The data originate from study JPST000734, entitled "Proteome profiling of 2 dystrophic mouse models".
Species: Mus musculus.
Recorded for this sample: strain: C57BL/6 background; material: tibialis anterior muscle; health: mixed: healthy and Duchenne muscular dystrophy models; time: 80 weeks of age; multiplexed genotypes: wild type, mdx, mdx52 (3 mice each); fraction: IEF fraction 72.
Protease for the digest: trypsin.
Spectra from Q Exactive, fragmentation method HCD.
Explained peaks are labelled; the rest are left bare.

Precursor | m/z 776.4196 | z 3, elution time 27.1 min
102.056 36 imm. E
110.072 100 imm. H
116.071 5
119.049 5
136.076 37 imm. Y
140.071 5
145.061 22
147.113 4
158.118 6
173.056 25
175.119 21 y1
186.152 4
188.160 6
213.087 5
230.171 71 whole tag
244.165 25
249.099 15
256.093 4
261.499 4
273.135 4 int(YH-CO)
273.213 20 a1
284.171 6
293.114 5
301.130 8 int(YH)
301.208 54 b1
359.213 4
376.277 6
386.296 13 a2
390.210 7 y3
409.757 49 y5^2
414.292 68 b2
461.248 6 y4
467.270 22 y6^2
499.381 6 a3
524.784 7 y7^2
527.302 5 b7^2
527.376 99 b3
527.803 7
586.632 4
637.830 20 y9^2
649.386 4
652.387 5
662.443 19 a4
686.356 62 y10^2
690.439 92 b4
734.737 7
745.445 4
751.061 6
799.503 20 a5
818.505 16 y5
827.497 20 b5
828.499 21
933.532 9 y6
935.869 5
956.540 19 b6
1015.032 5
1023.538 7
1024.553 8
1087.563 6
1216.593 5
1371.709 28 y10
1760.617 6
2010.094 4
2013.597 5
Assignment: [TMT6plex]-ALLYHEPPEDDK[TMT6plex]ASQR
Estimated confidence: 99%
Could also be: none
Formula: C97[13C]8H165N25[15N]2O32; Precursor mass error: +2.0 ppm; Explained intensity: 78%; Backbone bonds with an ion: 13 of 15; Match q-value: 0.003; From protein: Calsequestrin-1 (Casq1, O09165); Location: 68-83; Observed mass: 2326.237 Da; Peptide ends: one end was not made by the enzyme